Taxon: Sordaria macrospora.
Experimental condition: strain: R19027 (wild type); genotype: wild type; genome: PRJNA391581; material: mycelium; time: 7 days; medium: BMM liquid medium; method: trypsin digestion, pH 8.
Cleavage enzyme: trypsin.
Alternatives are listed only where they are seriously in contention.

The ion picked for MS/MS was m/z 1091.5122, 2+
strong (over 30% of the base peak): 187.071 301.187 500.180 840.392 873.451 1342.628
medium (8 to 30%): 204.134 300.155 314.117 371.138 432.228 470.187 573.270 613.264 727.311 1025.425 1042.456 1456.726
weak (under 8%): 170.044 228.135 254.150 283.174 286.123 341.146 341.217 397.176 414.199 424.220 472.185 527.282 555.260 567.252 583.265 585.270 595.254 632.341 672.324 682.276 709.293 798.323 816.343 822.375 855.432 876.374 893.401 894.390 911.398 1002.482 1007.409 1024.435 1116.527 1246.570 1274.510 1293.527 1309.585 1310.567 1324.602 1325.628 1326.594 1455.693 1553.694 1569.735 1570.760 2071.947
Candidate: C(pyrocam)GLGELNLPENEPGSSIMPGK, 0.70
Assigned peaks: {"y2": 204.134, "y3": 301.187, "y4": 432.228, "y6": 632.341, "y9": 873.451, "y11": 1116.527, "y13": 1342.628, "b3": 314.117, "b4": 371.138, "b5": 500.180, "b6": 613.264, "b7": 727.311, "b8": 840.392, "y3-H2O": 283.174, "y9-H2O": 855.432, "b6-H2O": 595.254, "b7-H2O": 709.293, "b8-H2O": 822.375, "a3": 286.123, "a5": 472.185, "a6": 585.270, "int GE": 187.071, "int LN": 228.135, "int LGE": 300.155, "int PEN": 341.146, "int LNL": 341.217, "int GELN": 414.199, "int PENE": 470.187, "int PGSSIM": 573.270}